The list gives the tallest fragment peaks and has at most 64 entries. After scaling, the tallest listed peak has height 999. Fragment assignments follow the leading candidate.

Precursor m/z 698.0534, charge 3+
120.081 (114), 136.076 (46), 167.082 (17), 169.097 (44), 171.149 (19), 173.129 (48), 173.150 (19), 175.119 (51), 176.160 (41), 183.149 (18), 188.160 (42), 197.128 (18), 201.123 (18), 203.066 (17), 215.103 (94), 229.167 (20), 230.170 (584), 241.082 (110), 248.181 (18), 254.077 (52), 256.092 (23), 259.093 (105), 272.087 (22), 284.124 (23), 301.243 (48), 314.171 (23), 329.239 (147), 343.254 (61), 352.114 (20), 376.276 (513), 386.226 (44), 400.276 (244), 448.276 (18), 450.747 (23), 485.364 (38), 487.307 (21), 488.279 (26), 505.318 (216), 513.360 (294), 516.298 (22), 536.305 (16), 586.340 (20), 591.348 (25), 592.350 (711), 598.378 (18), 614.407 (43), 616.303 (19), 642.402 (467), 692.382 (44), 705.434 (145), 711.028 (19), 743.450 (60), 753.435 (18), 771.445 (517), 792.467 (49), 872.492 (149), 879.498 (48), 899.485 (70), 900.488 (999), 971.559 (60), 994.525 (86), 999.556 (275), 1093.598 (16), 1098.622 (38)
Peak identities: 173.129 int. SI-CO | 201.123 int. SI | 203.066 int. DS | 215.103 int. VD | 230.170 intact tag | 241.082 int. EE-H2O | 259.093 int. EE | 301.243 a1 | 314.171 int. ALE | 329.239 b1 | 376.276 y1 | 400.276 b2 | 485.364 a3 | 487.307 y2-H2O | 505.318 y2 | 513.360 b3 | 592.350 y3 | 614.407 a4 | 642.402 b4 | 692.382 precursor-NH3^3 | 705.434 y4 | 743.450 a5 | 753.435 b5-H2O | 771.445 b5 | 792.467 y5 | 872.492 a6 | 879.498 y6 | 900.488 b6 | 971.559 a7 | 994.525 y7 | 999.556 b7 | 1093.598 y8 | 1098.622 b8
Leading candidate: (+229.16)-VALEEEVVDSSISEK(+229.16) (0.99)
Modifications: a TMT 6/10/11-plex tag on the N-terminus and a TMT 6/10/11-plex tag on K15 | Theoretical neutral mass: 2091.1353 Da | Mass error: +1.5 ppm | Explained intensity: 86% | Bond coverage: 14 of 14 | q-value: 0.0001 | Protein match: Polymeric immunoglobulin receptor (Pigr, O70570) | Position in protein: 585-599 | Neutral mass: 2091.138 Da | Order not shown by the fragments: none

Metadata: The biological material was derived from Mus musculus. Experimental condition: material: liver. Cleaved with trypsin. Recorded on Q Exactive HF.